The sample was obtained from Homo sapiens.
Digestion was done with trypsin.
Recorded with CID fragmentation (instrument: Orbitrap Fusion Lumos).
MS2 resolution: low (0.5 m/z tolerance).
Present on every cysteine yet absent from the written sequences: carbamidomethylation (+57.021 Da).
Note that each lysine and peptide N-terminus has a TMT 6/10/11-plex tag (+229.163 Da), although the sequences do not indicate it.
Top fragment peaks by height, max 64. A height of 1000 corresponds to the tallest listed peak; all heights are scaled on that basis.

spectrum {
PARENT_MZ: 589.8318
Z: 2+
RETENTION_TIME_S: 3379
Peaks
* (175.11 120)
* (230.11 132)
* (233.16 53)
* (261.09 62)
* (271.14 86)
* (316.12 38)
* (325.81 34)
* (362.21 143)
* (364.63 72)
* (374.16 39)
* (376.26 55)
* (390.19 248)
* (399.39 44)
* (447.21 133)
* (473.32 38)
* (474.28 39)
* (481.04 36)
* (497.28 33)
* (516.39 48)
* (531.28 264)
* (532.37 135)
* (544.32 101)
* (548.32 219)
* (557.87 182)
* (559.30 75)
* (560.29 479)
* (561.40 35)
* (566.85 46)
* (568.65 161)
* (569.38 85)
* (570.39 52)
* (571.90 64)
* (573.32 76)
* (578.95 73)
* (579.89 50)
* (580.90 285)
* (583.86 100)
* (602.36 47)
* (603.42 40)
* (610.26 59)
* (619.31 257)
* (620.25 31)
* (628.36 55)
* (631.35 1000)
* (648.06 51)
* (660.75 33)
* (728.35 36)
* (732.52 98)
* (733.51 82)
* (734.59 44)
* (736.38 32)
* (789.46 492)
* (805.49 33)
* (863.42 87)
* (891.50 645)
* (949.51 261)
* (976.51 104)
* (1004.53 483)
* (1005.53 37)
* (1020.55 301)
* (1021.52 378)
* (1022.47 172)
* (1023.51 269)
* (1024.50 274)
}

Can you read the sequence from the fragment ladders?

Taking the precursor at m/z 589.8318 with its charge of 2+, we get a neutral mass of 1177.649 Da.

The y ladder begins at 19.018 (water plus a proton) and is read from the C-terminus:
y1 175.11: +156.09 = R
y 548.32: +373.21 = a gap, not read here
y 619.31: +70.99 = A
y 732.52: +113.21 = L/I
y 789.46: +56.94 = G
The whole peptide (MH+) lies 389.20 above the last y ion, matching C(+57.02) with the terminal +229.16

b ladder from the N-terminus, baseline proton = 1.007:
b1 390.19: +389.18 = C(+57.02) with the terminal +229.16
b2 447.21: +57.02 = G
b3 560.29: +113.08 = L/I
b4 631.35: +71.06 = A
b5 728.35: +97.00 = P
b6 891.50: +163.15 = Y
b7 1004.53: +113.03 = L/I
Delta mass, final b ion to full peptide (MH+ minus water): 156.12 = R

The peptide in the match is CGIAPYIR, at 1177.648 Da by calculation. Note that the steps do not separate L from I.

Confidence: 99%
Interpreted peaks:
- 175.11: y1
- 548.32: y4
- 619.31: y5
- 732.52: y6
- 789.46: y7
- 390.19: b1
- 447.21: b2
- 560.29: b3
- 631.35: b4
- 728.35: b5
- 891.50: b6
- 1004.53: b7
- 271.14: y2-NH3
- 531.28: y4-NH3
- 602.36: y5-NH3
- 362.21: a1
- 863.42: a6
- 976.51: a7
- 580.90: prec-H2O 2+
- 561.40: b3 13C
- 620.25: y5 13C
- 1005.53: b7 13C